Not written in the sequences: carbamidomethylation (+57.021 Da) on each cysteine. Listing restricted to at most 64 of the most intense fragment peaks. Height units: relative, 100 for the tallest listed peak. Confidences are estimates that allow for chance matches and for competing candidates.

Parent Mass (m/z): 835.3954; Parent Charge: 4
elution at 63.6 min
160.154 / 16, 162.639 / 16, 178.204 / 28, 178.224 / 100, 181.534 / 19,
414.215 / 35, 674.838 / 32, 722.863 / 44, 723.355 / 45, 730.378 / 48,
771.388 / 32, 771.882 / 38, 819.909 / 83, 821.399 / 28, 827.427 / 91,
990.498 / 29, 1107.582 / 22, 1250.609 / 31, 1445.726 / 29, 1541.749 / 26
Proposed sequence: YNPGNPHNVYMPTSQPPPPPYYPPEDK[+114.0429]K (confidence 0.65); else YNPGNPHNVYMPTSQPPPPPYYPPEDKK[+114.0429] (confidence 0.25)
Taxon: Homo sapiens
Interpreted peaks (best match): 414.215: y6²⁺ | 722.863: y11²⁺ | 730.378: y5 | 771.388: y12²⁺ | 771.882: y12²⁺ M+1 | 819.909: y13²⁺ | 827.427: y6 | 990.498: y7 | 1250.609: y9 | 1541.749: y12

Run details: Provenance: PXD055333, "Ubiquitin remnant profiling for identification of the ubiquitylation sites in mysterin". Material from Homo sapiens was analysed. The sample: strain: HEK293T; material: cells; genotype: mysterin RING finger mutant (H4014N) overexpression; extract: K-ε-GG ubiquitin remnant peptide enrichment. Protease for the digest: trypsin. Instrument and fragmentation method: Orbitrap Fusion Lumos, HCD.